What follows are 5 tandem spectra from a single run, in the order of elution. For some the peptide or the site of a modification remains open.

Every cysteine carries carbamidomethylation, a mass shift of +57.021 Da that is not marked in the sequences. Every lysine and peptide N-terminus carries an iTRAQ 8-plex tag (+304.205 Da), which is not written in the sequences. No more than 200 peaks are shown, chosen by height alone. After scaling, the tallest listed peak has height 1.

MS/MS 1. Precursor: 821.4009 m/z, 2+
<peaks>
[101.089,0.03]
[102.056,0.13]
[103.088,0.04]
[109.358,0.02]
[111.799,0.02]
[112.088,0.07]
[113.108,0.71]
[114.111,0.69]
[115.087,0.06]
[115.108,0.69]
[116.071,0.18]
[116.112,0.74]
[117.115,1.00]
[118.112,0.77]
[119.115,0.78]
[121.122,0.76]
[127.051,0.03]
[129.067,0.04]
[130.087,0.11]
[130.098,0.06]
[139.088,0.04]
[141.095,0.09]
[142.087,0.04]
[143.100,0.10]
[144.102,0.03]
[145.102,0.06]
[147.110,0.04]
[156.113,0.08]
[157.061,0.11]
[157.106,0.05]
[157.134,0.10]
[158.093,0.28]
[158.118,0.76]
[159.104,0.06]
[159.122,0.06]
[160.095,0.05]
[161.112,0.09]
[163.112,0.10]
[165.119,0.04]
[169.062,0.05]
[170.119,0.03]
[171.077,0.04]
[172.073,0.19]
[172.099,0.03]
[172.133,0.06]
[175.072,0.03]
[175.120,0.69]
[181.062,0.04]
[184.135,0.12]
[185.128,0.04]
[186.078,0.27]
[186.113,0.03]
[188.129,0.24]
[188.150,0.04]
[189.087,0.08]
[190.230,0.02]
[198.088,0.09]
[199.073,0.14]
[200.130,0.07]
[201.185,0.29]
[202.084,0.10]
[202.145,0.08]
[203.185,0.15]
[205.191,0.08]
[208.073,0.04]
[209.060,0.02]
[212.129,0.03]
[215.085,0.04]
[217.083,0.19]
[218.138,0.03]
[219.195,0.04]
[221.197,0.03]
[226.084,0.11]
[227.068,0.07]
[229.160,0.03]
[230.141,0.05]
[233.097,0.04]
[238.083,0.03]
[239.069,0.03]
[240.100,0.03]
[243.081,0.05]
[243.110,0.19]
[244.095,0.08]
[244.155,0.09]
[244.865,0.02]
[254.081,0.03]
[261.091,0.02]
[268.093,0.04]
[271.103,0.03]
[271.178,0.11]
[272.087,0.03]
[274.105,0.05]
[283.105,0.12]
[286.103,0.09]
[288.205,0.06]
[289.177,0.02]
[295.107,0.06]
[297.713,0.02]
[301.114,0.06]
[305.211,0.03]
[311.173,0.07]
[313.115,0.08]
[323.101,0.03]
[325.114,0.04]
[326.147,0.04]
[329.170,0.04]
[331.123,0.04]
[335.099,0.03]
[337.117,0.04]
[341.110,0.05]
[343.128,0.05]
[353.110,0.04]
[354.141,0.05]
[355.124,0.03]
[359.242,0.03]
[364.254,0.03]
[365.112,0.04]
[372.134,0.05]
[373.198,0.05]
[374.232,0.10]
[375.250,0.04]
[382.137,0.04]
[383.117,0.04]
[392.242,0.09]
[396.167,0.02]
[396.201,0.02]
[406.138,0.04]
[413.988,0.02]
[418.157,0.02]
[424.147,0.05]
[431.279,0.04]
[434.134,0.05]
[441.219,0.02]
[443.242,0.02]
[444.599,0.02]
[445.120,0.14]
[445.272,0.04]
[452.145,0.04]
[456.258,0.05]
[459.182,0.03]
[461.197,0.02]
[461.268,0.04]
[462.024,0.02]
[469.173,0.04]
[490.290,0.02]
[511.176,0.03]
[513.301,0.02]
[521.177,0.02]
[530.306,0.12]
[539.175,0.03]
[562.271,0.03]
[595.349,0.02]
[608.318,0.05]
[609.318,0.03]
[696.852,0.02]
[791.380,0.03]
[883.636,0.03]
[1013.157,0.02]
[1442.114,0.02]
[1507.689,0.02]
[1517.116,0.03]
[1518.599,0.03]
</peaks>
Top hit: none found

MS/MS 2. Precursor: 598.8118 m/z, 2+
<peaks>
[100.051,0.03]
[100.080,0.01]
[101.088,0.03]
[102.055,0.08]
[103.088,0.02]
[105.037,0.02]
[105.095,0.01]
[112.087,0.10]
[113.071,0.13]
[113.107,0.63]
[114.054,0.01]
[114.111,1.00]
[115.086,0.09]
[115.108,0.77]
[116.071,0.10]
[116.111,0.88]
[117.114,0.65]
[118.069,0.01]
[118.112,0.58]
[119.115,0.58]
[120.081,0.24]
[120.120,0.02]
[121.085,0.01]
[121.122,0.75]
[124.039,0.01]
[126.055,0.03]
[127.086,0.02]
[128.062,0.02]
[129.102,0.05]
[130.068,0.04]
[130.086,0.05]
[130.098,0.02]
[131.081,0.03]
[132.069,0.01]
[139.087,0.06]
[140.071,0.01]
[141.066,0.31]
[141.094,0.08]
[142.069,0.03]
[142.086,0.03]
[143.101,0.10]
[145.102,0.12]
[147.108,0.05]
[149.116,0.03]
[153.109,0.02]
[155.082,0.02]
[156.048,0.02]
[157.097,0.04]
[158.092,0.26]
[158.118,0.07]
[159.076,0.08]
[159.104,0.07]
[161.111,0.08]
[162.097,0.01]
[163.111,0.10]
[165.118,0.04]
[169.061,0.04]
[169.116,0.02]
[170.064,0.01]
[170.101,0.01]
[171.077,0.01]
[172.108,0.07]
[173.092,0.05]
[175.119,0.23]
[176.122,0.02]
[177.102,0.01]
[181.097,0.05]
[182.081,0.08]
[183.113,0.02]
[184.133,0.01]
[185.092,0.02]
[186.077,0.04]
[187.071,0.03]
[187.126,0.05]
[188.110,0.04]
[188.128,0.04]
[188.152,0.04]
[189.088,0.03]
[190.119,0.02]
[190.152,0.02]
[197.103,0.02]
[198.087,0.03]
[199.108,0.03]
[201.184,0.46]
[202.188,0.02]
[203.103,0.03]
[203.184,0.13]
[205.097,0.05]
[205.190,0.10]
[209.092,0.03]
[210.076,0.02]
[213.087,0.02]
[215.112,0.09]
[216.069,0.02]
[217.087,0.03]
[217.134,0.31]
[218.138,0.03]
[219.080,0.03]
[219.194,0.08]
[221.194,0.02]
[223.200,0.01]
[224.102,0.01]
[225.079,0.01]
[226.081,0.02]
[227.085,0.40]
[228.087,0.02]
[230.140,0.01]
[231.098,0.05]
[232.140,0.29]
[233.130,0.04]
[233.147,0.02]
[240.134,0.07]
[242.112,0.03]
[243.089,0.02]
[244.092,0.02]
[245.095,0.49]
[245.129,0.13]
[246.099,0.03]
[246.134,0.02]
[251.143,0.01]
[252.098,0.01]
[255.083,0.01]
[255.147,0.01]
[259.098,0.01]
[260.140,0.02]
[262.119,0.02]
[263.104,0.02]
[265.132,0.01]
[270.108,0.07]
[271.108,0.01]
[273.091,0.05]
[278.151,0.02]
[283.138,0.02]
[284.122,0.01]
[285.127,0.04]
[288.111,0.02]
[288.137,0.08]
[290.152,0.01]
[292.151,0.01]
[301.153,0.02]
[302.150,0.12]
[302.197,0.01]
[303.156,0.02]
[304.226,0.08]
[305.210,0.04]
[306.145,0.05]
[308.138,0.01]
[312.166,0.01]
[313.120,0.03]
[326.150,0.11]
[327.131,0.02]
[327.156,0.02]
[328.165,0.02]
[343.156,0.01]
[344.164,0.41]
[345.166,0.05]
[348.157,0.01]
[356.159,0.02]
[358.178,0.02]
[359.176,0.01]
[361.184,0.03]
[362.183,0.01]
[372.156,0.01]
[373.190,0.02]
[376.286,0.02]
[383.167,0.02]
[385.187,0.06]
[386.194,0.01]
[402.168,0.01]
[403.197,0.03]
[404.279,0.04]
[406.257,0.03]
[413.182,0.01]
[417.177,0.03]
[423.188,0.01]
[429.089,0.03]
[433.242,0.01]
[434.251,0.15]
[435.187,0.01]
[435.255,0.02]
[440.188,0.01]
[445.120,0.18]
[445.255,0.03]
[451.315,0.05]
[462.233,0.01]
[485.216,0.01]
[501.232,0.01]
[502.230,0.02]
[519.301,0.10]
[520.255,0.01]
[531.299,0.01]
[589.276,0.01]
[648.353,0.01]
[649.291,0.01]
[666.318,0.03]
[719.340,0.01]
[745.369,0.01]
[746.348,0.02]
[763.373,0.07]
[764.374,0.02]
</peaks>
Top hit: EPFGTEGR [0.90]
Elemental formula: C45[13C]7H81N14[15N]O17
What each peak is:
mz,ion
102.055,immonium E
112.087,immonium R-NH3
113.107,reporter ion
114.111,reporter ion
115.108,reporter ion
116.111,reporter ion
117.114,reporter ion
118.112,reporter ion
119.115,reporter ion
120.120,reporter ion
121.122,reporter ion
158.092,y1-NH3+
175.119,y1+
176.122,y1+ isotope
215.112,y2-NH3+
232.140,y2+
233.147,y2+ isotope
288.137,int(FGT-H2O)
302.150,int(PFG)
303.156,int(PFG) isotope
305.210,cleaved tag
306.145,int(FGT)
361.184,y3+
362.183,y3+ isotope
373.190,y7-H2O++
403.197,int(PFGT)
406.257,a1+
434.251,b1+
435.187,int(FGTE)
435.255,b1+ isotope
462.233,y4+
502.230,y5-NH3+
649.291,y6-NH3+
666.318,y6+
745.369,y7-H2O+
746.348,y7-NH3+
763.373,y7+
764.374,y7+ isotope

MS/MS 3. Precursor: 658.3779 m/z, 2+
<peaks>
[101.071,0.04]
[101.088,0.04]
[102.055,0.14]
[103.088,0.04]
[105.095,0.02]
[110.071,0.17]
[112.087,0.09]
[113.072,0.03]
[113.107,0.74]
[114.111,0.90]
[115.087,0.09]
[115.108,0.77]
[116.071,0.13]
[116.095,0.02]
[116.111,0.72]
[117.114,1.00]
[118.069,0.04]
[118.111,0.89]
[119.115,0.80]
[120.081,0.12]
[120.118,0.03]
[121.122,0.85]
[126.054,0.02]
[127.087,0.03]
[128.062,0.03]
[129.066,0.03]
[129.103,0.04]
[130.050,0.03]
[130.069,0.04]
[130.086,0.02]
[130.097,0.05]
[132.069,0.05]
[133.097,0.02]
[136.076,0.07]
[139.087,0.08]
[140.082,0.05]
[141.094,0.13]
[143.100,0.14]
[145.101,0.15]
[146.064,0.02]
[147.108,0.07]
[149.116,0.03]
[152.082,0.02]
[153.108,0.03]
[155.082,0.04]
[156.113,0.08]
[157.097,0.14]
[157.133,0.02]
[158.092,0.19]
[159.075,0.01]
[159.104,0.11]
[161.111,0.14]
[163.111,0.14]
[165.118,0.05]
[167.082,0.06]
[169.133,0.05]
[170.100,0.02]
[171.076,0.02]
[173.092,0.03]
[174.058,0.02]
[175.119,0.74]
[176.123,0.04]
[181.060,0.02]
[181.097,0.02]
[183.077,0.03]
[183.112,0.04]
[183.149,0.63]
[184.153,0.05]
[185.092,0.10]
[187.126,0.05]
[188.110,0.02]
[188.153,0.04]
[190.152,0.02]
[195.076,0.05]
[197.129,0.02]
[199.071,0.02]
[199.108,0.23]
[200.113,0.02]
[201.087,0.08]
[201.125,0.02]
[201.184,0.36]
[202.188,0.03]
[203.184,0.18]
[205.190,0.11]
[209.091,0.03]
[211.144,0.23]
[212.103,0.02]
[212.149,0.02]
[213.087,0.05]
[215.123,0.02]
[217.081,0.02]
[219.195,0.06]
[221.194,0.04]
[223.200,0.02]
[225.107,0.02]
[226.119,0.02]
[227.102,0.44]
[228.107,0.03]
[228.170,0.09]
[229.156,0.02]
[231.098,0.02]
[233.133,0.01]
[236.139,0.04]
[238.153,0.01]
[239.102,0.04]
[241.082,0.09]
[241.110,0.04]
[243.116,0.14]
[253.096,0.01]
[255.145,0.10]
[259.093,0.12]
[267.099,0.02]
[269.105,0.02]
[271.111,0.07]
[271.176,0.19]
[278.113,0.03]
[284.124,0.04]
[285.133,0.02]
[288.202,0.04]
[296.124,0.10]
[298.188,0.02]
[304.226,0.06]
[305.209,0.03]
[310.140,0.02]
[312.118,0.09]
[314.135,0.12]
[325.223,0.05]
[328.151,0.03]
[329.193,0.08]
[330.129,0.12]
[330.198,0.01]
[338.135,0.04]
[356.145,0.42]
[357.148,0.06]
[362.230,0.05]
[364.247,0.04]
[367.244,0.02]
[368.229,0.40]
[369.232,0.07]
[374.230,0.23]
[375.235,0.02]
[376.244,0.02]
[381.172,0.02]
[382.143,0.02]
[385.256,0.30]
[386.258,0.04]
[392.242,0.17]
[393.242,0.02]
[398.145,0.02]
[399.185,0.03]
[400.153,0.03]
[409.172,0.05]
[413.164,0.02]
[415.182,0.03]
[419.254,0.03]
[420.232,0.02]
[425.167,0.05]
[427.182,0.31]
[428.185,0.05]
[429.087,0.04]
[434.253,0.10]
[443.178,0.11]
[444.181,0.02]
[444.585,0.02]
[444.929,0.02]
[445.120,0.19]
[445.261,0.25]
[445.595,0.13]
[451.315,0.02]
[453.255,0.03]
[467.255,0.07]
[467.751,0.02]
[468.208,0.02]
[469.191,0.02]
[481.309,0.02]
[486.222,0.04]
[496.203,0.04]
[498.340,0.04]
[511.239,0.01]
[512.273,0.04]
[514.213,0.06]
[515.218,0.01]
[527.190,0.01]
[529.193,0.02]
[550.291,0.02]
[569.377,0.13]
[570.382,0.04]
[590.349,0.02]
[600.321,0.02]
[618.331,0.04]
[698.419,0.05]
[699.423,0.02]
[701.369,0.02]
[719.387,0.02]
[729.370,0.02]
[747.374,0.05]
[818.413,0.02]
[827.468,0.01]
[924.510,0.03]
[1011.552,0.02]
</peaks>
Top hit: SPEEAIPIR [0.99]
Elemental formula: C51[13C]7H98N15[15N]O18
What each peak is:
mz,ion
102.055,immonium E
112.087,immonium R-NH3
113.107,reporter ion
114.111,reporter ion
115.108,reporter ion
116.111,reporter ion
117.114,reporter ion
118.111,reporter ion
119.115,reporter ion
120.118,reporter ion
121.122,reporter ion
158.092,y1-NH3+
175.119,y1+
176.123,y1+ isotope
271.176,y2-NH3+
288.202,y2+
305.209,cleaved tag
312.118,int(EEA-H2O)
330.129,int(EEA)
338.135,int(PEE-H2O)
356.145,int(PEE)
357.148,int(PEE) isotope
364.247,a1+
367.244,y3-H2O+
368.229,y3-NH3+
369.232,y3-NH3+ isotope
385.256,y3+
386.258,y3+ isotope
392.242,b1+
393.242,b1+ isotope
427.182,int(PEEA)
428.185,int(PEEA) isotope
481.309,y4-NH3+
498.340,y4+
569.377,y5+
570.382,y5+ isotope
590.349,a3+
698.419,y6+
699.423,y6+ isotope
719.387,a4+
729.370,b4-H2O+
747.374,b4+
818.413,b5+
827.468,y7+
924.510,y8+

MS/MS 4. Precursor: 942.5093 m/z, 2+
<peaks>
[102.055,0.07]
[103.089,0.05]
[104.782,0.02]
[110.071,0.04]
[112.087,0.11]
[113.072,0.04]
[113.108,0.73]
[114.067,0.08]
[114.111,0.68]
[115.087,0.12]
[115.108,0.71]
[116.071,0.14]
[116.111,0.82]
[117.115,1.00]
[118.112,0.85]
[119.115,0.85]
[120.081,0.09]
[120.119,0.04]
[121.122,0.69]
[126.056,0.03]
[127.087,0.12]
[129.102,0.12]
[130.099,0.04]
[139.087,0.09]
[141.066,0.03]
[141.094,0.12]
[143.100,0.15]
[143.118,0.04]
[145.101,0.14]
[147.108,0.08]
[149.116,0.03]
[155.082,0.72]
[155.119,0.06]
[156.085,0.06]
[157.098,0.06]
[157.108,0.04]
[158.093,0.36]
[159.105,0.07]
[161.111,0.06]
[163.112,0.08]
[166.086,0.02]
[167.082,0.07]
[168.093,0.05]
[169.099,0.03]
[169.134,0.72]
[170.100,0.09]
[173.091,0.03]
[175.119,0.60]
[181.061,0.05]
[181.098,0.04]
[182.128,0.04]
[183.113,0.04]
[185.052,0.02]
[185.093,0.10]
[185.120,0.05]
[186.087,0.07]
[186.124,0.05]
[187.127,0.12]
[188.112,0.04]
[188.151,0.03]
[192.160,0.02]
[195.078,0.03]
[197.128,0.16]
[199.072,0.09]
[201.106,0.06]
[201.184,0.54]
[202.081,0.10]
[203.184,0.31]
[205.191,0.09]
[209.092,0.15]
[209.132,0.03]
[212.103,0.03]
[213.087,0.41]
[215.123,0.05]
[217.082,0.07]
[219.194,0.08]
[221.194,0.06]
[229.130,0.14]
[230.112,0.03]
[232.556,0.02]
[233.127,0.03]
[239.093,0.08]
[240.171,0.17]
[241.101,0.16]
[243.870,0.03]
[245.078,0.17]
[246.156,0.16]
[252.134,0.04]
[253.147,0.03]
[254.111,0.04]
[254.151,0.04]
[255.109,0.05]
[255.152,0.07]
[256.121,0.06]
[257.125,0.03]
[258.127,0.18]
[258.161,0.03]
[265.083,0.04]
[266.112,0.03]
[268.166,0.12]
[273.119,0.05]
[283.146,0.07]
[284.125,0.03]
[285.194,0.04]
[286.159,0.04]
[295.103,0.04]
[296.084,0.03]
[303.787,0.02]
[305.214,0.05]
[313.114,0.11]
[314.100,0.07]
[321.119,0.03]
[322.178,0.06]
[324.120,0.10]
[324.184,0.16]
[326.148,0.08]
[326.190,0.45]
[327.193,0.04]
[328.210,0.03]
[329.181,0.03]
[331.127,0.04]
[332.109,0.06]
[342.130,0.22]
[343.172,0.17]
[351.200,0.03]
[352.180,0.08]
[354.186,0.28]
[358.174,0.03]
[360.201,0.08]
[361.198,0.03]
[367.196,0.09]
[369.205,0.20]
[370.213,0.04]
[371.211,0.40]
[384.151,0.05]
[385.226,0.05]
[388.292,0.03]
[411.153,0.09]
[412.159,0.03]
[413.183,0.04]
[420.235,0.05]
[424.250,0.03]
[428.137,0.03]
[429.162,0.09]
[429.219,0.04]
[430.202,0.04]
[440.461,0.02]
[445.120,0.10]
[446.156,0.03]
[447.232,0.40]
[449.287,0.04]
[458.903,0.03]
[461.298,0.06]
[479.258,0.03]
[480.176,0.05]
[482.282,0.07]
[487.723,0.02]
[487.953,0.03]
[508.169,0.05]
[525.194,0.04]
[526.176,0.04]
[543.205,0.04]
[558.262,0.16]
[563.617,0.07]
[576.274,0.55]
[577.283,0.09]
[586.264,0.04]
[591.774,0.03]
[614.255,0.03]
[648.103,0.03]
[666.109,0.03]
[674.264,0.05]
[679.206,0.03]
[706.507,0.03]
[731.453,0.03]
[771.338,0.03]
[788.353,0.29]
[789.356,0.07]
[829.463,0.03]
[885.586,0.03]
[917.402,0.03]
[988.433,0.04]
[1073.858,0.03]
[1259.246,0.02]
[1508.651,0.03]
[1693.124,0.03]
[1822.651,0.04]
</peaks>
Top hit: unassigned

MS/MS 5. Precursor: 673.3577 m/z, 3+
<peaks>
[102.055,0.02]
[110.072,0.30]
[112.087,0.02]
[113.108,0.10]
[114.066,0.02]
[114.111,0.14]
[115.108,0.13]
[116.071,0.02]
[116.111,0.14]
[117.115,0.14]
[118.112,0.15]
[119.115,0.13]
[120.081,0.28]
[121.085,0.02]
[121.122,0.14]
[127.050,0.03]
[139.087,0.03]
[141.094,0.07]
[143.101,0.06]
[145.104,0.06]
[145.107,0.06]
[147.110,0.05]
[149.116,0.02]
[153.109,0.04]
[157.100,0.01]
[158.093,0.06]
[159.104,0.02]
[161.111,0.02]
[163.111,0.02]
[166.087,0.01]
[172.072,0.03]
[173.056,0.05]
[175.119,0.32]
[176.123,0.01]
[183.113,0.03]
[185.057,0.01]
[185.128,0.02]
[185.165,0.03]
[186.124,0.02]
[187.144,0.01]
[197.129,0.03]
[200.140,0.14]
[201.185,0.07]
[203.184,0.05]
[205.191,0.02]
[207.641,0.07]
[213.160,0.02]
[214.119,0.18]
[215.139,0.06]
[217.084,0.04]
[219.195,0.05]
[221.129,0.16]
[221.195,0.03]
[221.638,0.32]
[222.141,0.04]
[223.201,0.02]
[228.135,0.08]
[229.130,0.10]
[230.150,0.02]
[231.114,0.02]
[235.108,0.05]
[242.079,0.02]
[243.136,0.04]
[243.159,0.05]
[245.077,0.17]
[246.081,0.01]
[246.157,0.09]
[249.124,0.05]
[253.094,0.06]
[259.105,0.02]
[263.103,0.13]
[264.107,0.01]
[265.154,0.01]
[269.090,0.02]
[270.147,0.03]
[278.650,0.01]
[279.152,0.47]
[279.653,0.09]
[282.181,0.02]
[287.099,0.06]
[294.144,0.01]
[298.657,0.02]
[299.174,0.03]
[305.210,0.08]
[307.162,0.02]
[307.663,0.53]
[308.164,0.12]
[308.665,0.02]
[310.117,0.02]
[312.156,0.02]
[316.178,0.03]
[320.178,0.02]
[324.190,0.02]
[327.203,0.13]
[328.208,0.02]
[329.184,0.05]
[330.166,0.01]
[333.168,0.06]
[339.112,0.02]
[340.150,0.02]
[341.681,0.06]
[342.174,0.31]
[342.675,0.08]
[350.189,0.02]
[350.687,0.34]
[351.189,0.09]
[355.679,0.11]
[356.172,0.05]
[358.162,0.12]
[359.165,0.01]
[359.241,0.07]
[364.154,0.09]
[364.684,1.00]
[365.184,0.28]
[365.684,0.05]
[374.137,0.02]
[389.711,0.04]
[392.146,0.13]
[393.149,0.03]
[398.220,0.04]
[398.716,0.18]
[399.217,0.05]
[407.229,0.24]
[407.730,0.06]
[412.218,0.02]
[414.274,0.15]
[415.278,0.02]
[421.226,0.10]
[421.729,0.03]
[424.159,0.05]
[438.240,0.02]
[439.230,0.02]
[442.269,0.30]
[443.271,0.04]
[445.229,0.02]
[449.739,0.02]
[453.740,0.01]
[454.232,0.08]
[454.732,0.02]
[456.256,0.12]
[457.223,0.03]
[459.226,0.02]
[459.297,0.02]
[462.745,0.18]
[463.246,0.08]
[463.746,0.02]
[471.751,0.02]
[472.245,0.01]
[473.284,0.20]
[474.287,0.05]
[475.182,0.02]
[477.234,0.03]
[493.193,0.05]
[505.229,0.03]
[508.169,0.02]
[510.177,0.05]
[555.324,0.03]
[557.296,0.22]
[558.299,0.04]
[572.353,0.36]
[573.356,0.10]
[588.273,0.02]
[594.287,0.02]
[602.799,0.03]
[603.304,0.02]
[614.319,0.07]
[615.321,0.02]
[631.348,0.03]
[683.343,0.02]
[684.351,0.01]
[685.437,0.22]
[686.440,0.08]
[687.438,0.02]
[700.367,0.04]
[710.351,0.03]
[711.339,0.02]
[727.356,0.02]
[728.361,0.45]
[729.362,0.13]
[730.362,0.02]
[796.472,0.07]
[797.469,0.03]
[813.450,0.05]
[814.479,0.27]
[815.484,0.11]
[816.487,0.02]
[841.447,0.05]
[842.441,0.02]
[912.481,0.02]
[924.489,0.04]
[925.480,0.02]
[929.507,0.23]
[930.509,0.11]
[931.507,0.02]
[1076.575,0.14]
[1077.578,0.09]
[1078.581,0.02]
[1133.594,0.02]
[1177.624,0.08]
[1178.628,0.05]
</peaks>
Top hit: no peptide assigned

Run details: Origin (species): Rattus rattus. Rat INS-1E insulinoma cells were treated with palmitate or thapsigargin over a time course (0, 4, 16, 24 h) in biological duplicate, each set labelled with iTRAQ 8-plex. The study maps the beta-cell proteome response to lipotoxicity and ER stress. Sample conditions: material: INS-1E insulinoma cells; strain: INS-1E. Digested with trypsin. The instrument was LTQ Orbitrap Velos, and the fragmentation method was HCD.